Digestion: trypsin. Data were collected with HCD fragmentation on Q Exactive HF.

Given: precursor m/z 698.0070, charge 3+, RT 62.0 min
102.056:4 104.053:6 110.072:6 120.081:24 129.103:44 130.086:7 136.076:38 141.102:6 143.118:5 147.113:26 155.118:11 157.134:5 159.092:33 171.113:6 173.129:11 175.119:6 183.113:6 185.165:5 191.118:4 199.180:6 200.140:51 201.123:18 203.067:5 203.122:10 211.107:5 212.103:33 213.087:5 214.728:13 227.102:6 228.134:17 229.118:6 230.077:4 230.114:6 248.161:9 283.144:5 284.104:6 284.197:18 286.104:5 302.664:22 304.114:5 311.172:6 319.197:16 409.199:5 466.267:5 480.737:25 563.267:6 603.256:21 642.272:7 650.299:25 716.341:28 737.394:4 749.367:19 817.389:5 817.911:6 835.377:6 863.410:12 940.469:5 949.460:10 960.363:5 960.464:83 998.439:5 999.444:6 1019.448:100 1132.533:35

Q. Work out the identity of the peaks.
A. 102.056: imm. E | 104.053: imm. M | 129.103: y1-H2O | 130.086: y1-NH3 | 147.113: y1 | 201.123: DI-CO internal | 203.067: SD internal | 212.103: PN internal | 229.118: DI internal | 248.161: y2 | 286.104: TSD-H2O internal | 304.114: TSD internal | 311.172: PNV internal | 319.197: y3 | 409.199: b7++ | 480.737: y9++ | 563.267: y5 | 603.256: b5 | 642.272: PNVSED internal | 650.299: y6 | 716.341: b6 | 749.367: y7 | 817.389: b7 | 863.410: y8 | 960.464: y9 | 1019.448: b9 | 1132.533: b10

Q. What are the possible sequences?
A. RGMEELTSDIPNVSEDATK (0.90)

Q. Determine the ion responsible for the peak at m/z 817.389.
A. m/z 817.389 = b7; the first 7 residues (RGMEELT), charge 1+.